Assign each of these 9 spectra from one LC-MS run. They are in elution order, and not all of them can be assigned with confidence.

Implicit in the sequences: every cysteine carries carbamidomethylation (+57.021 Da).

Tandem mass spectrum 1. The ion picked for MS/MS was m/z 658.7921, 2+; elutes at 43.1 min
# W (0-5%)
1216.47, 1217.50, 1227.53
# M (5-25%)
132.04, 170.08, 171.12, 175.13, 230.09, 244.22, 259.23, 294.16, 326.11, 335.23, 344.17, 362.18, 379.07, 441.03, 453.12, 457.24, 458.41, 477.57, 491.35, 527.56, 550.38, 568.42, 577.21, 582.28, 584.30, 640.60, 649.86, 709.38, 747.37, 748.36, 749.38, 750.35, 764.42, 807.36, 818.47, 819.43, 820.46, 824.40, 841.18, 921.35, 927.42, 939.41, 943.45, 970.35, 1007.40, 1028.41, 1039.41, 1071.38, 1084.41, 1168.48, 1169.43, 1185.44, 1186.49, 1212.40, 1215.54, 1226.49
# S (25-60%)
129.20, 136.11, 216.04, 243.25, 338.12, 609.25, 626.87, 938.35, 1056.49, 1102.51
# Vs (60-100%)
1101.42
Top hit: TNYNDRYEEI
Probability: 99%
Alternative assignments: n/a
Monoisotopic mass: 1315.5681 Da
Backbone bonds with an ion: 9 of 9
Residues whose order the peaks leave open: none
Assignments: 132.04 -> y1, 136.11 -> imm Y, 216.04 -> b2, 362.18 -> b3-NH3, 379.07 -> b3, 649.86 -> parent-H2O^2+, 709.38 -> y5, 764.42 -> b6, 824.40 -> y6, 921.35 -> y7-NH3, 927.42 -> b7, 938.35 -> y7, 939.41 -> y7 isotope, 1028.41 -> a8, 1039.41 -> b8-NH3, 1056.49 -> b8, 1084.41 -> y8-NH3, 1101.42 -> y8, 1102.51 -> y8 isotope, 1168.48 -> b9-NH3, 1169.43 -> b9-NH3 isotope, 1185.44 -> b9, 1186.49 -> b9 isotope, 1215.54 -> y9, 1216.47 -> y9 isotope

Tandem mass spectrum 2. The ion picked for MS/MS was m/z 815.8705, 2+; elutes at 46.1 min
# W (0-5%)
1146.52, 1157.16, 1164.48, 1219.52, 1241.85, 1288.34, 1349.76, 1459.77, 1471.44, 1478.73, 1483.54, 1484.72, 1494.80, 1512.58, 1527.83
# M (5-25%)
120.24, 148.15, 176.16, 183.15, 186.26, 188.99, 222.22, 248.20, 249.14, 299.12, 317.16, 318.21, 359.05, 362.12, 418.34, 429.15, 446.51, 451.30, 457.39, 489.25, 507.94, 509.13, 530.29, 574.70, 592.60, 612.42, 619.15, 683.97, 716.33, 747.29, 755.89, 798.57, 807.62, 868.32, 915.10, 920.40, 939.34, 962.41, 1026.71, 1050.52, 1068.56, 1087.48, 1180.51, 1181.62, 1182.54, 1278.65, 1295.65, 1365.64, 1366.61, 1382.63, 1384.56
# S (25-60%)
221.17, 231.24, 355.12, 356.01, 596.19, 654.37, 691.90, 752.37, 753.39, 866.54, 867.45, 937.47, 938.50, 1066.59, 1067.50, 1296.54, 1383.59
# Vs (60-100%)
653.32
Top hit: FTSNNEAN(+0.98)VGSFNTK
Probability: 50%
Alternative assignments: FTSN(+0.98)NEANVGSFNTK (30%); FTSNN(+0.98)EANVGSFNTK (10%)
The site of the modification is ambiguous.
Assignments (top candidate): 221.17 -> a2, 248.20 -> y2, 249.14 -> b2, 318.21 -> b3-H2O, 362.12 -> y3, 509.13 -> y4, 596.19 -> y5, 653.32 -> y6, 654.37 -> y6 isotope, 691.90 -> y13^2+, 747.29 -> b7-NH3, 752.37 -> y7, 867.45 -> y8, 868.32 -> y8 isotope, 920.40 -> y9-H2O, 938.50 -> y9, 939.34 -> y9 isotope, 1050.52 -> y10-NH3, 1067.50 -> y10, 1068.56 -> y10 isotope, 1164.48 -> y11-NH3, 1278.65 -> y12-NH3, 1295.65 -> y12, 1365.64 -> y13-NH3 or b13-H2O, 1382.63 -> y13, 1383.59 -> b13, 1384.56 -> b13 isotope, 1483.54 -> y14

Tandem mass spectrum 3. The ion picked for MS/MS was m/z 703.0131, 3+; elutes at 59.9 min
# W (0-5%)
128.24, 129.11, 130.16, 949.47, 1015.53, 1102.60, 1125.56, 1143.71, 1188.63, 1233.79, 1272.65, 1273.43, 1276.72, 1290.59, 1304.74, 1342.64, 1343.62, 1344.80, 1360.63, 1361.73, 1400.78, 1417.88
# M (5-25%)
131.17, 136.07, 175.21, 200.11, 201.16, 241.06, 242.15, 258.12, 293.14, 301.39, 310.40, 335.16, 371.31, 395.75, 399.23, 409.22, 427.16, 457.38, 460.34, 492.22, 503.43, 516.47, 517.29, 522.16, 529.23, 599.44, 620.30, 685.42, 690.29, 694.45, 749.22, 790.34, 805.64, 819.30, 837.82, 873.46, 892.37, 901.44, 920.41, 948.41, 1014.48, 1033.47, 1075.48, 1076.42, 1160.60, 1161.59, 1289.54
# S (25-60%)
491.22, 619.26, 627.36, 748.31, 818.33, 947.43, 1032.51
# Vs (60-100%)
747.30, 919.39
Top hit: no confident match

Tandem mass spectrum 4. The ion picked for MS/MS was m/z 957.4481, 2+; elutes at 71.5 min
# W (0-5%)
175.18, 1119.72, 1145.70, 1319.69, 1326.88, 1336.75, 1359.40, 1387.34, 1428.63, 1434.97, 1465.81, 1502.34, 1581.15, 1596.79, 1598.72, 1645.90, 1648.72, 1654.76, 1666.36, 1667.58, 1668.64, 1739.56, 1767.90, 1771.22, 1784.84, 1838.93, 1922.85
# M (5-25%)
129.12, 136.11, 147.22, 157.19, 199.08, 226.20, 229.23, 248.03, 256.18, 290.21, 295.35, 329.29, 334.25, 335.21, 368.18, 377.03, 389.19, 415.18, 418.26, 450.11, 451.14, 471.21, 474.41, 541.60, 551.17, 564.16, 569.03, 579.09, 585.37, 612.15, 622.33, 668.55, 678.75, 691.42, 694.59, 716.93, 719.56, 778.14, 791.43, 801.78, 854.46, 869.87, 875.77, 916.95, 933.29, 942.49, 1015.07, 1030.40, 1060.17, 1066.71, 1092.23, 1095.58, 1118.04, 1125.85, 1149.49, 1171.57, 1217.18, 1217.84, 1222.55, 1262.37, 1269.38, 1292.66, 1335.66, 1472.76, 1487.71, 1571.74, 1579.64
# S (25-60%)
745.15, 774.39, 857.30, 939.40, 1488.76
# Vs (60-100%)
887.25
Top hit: (+26.02)-DNPLRPEEMNLEDSTK
Probability: 85%
Alternative assignments: n/a
Monoisotopic mass: 1912.8837 Da
Backbone bonds with an ion: 11 of 15
Residues whose order the peaks leave open: P3-R5, E8-N10
Assignments: 129.12 -> y1-H2O, 147.22 -> y1, 248.03 -> y2, 256.18 -> b2, 335.21 -> y3 or b3-H2O, 450.11 -> y4, 579.09 -> y5, 622.33 -> b5, 668.55 -> b11^2+, 691.42 -> a6, 719.56 -> b6, 887.25 -> y15^2+, 1066.71 -> y9, 1222.55 -> b10, 1292.66 -> y11, 1335.66 -> b11, 1336.75 -> b11 isotope, 1579.64 -> b13, 1648.72 -> b14-H2O, 1767.90 -> b15

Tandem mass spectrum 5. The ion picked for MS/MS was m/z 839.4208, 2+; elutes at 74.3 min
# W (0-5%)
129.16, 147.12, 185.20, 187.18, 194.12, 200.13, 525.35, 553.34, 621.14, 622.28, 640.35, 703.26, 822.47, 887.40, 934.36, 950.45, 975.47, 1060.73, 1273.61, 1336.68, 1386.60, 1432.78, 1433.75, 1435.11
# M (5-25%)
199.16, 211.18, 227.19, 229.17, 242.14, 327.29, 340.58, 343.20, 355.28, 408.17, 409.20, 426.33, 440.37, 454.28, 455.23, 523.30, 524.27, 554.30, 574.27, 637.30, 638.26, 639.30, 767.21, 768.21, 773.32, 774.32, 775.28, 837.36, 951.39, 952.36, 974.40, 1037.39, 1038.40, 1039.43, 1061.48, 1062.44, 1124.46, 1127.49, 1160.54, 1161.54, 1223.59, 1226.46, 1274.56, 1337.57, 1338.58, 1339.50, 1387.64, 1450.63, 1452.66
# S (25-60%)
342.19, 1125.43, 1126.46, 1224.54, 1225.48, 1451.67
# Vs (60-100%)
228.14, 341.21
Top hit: VQLIVSSIAEN(+0.98)DNM(+15.99)K
Probability: 65%
Alternative assignments: VQLIVSSIAENDN(+0.98)M(+15.99)K (30%)
The site of the modification is ambiguous.
Assignments (top candidate): 129.16 -> y1-H2O, 147.12 -> y1, 211.18 -> b2-NH3, 228.14 -> b2, 341.21 -> b3, 408.17 -> y3, 426.33 -> a4, 454.28 -> b4, 523.30 -> y4, 524.27 -> y4 isotope, 553.34 -> b5, 554.30 -> y10-H2O^2+, 621.14 -> y5-NH3, 638.26 -> y5, 640.35 -> b6, 767.21 -> y6, 768.21 -> y6 isotope, 822.47 -> b8-H2O, 934.36 -> y8-NH3, 951.39 -> y8, 952.36 -> y8 isotope, 1038.40 -> y9, 1125.43 -> y10, 1224.54 -> y11, 1337.57 -> y12, 1432.78 -> y13-H2O, 1433.75 -> y13-NH3, 1450.63 -> y13

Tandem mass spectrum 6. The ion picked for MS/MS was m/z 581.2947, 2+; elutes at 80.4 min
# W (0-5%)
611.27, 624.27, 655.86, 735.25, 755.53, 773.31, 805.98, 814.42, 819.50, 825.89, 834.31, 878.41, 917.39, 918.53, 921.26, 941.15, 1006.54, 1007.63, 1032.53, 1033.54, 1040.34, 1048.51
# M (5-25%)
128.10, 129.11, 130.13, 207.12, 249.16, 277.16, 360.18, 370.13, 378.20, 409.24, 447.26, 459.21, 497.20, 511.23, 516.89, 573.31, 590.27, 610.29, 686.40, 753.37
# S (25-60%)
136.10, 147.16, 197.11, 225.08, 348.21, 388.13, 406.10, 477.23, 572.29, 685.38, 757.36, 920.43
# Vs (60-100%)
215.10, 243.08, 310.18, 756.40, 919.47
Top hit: (+26.02)-ESYAIYVYK
Probability: 85%
Alternative assignments: n/a
Monoisotopic mass: 1160.5754 Da
Backbone bonds with an ion: 8 of 8
Residues whose order the peaks leave open: none
Assignments: 128.10 -> a1, 129.11 -> y1-H2O, 136.10 -> imm Y, 147.16 -> y1, 215.10 -> a2, 225.08 -> b2-H2O, 243.08 -> b2, 310.18 -> y2, 378.20 -> a3, 388.13 -> b3-H2O, 406.10 -> b3, 409.24 -> y3, 459.21 -> b4-H2O, 477.23 -> b4, 590.27 -> b5, 685.38 -> y5, 686.40 -> y5 isotope, 735.25 -> b6-H2O, 753.37 -> b6, 756.40 -> y6, 757.36 -> y6 isotope, 834.31 -> b7-H2O, 919.47 -> y7, 920.43 -> y7 isotope, 1006.54 -> y8

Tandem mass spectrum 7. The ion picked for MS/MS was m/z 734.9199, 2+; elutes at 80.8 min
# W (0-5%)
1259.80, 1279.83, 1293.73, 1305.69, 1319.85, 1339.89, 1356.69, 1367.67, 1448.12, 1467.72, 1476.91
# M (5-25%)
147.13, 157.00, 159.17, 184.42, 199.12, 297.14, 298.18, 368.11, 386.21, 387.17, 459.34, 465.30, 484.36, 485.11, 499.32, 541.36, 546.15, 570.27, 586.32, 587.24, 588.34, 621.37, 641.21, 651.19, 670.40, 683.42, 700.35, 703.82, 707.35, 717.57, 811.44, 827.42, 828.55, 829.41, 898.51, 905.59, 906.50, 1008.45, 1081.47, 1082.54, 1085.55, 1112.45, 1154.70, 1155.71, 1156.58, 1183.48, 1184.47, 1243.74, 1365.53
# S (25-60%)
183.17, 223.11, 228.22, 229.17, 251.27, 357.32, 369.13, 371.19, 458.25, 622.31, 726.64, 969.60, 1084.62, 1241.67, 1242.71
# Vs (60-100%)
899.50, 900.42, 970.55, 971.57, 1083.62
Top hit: LNSALAAQLQ(+0.98)TPIK
Probability: 95%
Alternative assignments: n/a
Monoisotopic mass: 1467.8297 Da
Backbone bonds with an ion: 11 of 13
Residues whose order the peaks leave open: L1-N2, P12-I13
Assignments: 147.13 -> y1, 228.22 -> b2, 297.14 -> b3-H2O, 357.32 -> y3, 368.11 -> b4-H2O, 369.13 -> b4-NH3, 386.21 -> b4, 458.25 -> y4, 459.34 -> y4 isotope, 499.32 -> b5, 570.27 -> b6, 587.24 -> y5, 621.37 -> y12^2+, 641.21 -> b7, 683.42 -> y6-NH3, 700.35 -> y6, 811.44 -> y7-NH3, 828.55 -> y7, 899.50 -> y8, 970.55 -> y9, 1083.62 -> y10, 1084.62 -> y10 isotope, 1112.45 -> b11, 1154.70 -> y11, 1241.67 -> y12, 1305.69 -> b13-NH3

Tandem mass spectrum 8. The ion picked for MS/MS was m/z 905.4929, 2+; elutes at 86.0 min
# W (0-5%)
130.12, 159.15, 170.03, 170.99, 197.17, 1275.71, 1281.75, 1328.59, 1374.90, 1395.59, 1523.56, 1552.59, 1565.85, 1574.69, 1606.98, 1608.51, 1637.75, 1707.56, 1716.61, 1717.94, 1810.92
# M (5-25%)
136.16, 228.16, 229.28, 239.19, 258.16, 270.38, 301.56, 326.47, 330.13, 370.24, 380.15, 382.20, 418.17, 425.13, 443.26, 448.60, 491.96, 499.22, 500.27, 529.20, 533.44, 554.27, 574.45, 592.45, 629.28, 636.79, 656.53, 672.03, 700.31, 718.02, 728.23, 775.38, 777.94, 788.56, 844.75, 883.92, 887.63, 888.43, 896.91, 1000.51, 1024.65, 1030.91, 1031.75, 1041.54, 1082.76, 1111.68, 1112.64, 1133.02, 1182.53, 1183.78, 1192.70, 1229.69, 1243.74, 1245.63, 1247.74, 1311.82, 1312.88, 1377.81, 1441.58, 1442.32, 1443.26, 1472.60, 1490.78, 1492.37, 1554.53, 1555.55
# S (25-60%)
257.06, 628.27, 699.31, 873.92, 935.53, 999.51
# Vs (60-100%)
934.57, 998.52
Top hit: (+42.01)-TIIEEAIPM(+15.99)VTGPKPR
Probability: 35%
Alternative assignments: n/a
Assignments: 239.19 -> b2-H2O, 257.06 -> b2, 370.24 -> b3, 382.20 -> y3-H2O, 499.22 -> b4, 500.27 -> y9^2+, 554.27 -> y5, 628.27 -> b5, 629.28 -> b5 isotope, 656.53 -> y12^2+, 699.31 -> b6, 998.52 -> y9, 999.51 -> y9 isotope, 1111.68 -> y10, 1112.64 -> y10 isotope, 1182.53 -> y11, 1311.82 -> y12

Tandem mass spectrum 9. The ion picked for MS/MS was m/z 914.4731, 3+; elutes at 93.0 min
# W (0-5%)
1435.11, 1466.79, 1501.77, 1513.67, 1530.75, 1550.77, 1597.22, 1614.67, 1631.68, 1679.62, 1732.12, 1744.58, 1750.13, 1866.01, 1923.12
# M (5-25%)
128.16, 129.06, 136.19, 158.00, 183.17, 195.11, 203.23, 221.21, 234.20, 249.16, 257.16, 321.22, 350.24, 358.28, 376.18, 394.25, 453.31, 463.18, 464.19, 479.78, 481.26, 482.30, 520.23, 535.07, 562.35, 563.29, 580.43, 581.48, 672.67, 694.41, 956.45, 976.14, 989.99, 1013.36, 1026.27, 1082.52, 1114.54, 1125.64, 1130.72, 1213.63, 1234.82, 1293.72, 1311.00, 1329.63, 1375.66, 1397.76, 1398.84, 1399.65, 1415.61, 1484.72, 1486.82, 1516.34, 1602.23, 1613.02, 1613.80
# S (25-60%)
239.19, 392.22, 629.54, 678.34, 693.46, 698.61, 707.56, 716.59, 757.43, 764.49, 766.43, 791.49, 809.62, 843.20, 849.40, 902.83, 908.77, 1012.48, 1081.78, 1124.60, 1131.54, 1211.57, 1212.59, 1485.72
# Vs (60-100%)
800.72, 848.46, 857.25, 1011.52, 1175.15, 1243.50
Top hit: (+42.01)-ITHSVLAIDHQSSVSLYGLSAQASSK
Probability: 65%
Alternative assignments: n/a
Assignments: 128.16 -> a1, 136.19 -> imm Y, 234.20 -> y2, 239.19 -> b2-H2O, 257.16 -> b2, 321.22 -> y3, 376.18 -> b3-H2O, 392.22 -> y4, 394.25 -> b3, 463.18 -> b4-H2O, 481.26 -> b4, 520.23 -> y5, 562.35 -> b5-H2O, 563.29 -> y11^2+ or b5-NH3, 580.43 -> b5, 629.54 -> b11^2+, 678.34 -> y7, 693.46 -> b6, 707.56 -> b13-H2O^2+, 716.59 -> b13^2+, 764.49 -> b7, 791.49 -> y8, 809.62 -> b15^2+, 848.46 -> y9, 849.40 -> y9 isotope, 908.77 -> parent-H2O^3+, 976.14 -> b18^2+, 989.99 -> y19^2+, 1011.52 -> y10, 1012.48 -> y10 isotope, 1081.78 -> y21^2+, 1124.60 -> y11, 1125.64 -> y11 isotope, 1131.54 -> y22^2+, 1211.57 -> y12, 1212.59 -> y12 isotope, 1243.50 -> y24^2+, 1293.72 -> y25^2+ or y13-NH3, 1397.76 -> y14, 1466.79 -> y15-H2O, 1484.72 -> y15, 1530.75 -> b14, 1613.02 -> y16, 1866.01 -> a17

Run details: This sample is of Danio rerio origin. Conditions of this sample: material: extracellular vesicles. Digestion enzyme: trypsin. Mass spectrometer: LTQ Orbitrap. Fragmentation method: HCD. Fragments were measured at unit resolution, so match them within 0.5 m/z.